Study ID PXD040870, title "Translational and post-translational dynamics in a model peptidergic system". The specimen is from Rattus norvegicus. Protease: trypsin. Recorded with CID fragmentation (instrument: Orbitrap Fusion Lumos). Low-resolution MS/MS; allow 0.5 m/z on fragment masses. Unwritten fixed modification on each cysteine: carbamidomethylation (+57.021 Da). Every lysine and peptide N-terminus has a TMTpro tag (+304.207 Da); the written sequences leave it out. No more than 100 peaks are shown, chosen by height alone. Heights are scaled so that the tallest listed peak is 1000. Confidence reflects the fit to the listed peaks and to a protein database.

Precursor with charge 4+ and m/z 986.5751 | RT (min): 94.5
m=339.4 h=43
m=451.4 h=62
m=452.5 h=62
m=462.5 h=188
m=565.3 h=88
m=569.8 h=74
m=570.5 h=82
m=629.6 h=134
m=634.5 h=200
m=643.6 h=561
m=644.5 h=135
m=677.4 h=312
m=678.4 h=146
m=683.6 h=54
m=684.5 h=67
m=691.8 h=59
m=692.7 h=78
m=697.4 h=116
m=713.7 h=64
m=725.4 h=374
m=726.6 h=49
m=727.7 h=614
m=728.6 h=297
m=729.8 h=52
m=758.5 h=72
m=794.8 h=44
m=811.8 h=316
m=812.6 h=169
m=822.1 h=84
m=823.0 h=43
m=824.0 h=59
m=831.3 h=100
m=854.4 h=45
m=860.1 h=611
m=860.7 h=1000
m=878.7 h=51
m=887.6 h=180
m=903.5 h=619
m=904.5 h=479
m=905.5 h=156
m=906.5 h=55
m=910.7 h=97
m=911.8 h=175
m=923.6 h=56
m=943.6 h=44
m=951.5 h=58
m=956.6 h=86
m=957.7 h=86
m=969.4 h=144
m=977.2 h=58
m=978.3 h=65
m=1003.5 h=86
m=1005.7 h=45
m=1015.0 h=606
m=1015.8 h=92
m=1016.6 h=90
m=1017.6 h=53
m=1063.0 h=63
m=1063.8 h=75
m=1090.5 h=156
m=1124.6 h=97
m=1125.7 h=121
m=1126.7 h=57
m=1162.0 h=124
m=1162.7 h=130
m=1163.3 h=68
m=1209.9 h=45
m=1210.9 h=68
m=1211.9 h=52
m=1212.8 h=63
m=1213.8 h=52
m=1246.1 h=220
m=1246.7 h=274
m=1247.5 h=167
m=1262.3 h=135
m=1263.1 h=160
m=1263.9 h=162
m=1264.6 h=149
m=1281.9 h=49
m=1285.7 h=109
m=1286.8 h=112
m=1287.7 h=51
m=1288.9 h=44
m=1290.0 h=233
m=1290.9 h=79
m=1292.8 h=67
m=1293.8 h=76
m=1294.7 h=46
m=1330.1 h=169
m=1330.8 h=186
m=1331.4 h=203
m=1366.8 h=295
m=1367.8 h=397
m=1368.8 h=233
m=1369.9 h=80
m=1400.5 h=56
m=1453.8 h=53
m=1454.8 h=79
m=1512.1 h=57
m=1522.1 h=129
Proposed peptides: {"AKDQSFPAPAPTPLKDPGPVIPEPEK": 0.99}
Mods: only the fixed ones
Elemental formula: C157[13C]28H296N34[15N]8O50
Mass error: +2.5 ppm
Matched intensity: 32%
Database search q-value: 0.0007
Source protein: Microtubule-associated protein 6 (Map6, Q63560)
Protein's organism: Rattus norvegicus
Precursor neutral mass: 3942.271 Da
Order taken from the database: A1-D3, Q4-S5, P7-A8, P9-A10, P11-T12, P13-D16, P17-G18, P19-I21, P22-E23, P24-E25
Ion assignments: 903.5 [y5]; 727.7 [b8^2]; 860.1 [b11^2 or b16^3]; 643.6 [b6^2]; 811.8 [b10^2]; 677.4 [y3]; 1366.8 [y10]; 1246.1 [y18^2]; 462.5 [b3^2]; 1330.1 [y20^2]; 678.4 [y3 isotope]; 1162.0 [y16^2]; 1285.7 [b6]; 910.7 [b12^2]; 569.8 [b5^2]; 1212.8 [y8]; 451.4 [y1]; 923.6 [b3]; 1453.8 [b8]; 1213.8 [y8 isotope]; 339.4 [y3^2]